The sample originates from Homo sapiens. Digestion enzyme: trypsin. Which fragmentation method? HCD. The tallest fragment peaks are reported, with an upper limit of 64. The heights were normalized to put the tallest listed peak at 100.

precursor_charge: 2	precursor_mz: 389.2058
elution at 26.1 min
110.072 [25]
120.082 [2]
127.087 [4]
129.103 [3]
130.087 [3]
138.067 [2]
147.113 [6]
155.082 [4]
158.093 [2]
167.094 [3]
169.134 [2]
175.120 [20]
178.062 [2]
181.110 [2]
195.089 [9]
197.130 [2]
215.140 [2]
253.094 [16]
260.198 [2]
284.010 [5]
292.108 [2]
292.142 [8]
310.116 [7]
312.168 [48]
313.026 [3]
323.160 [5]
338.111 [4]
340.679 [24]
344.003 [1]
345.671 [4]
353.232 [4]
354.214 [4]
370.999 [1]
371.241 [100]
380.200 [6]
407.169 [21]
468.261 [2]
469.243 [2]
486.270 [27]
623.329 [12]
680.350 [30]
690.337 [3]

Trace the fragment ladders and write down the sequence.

The precursor is at m/z 389.2058, its charge is 2+, and its neutral mass is 776.397 Da.

y ladder from the C-terminus, baseline water + proton = 19.018:
y1 175.120: +156.102 = R
y3 371.241: +196.121 = a gap consistent with P + V
y4 486.270: +115.029 = D
y5 623.329: +137.059 = H
y6 680.350: +57.021 = G
Step from the final y ion to the whole peptide (MH+): 97.05 = P

Beginning at a proton (1.007), read the b ions from the N-terminus:
b2 155.082: +154.075 = a gap consistent with G + P
b3 292.142: +137.060 = H
b4 407.169: +115.027 = D
What is left from the last b ion to MH+ less water: 352.22 = a gap of unknown composition

The steps fix PGHD[196.121 Da]R, where a mass stands for residues that they leave open.

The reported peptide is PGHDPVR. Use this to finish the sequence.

The gap of 196.121 is PV, calculated 196.121.
The whole peptide comes to 776.393 Da, against 776.397 measured.

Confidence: 98%
Peak annotations:
m/z 371.241: y3
m/z 312.168: y5++
m/z 680.350: y6
m/z 486.270: y4
m/z 110.072: imm(H)
m/z 340.679: y6++
m/z 407.169: b4
m/z 175.120: y1
m/z 253.094: internal-HD
m/z 623.329: y5
m/z 195.089: internal-GH
m/z 292.142: b3
m/z 310.116: internal-GHD
m/z 380.200: p-H2O++
m/z 155.082: b2
m/z 353.232: y3-H2O
m/z 354.214: y3-NH3
m/z 127.087: a2
m/z 167.094: internal-GH-CO
m/z 158.093: y1-NH3
m/z 169.134: internal-PV-CO
m/z 197.130: internal-PV
m/z 468.261: y4-H2O
m/z 469.243: y4-NH3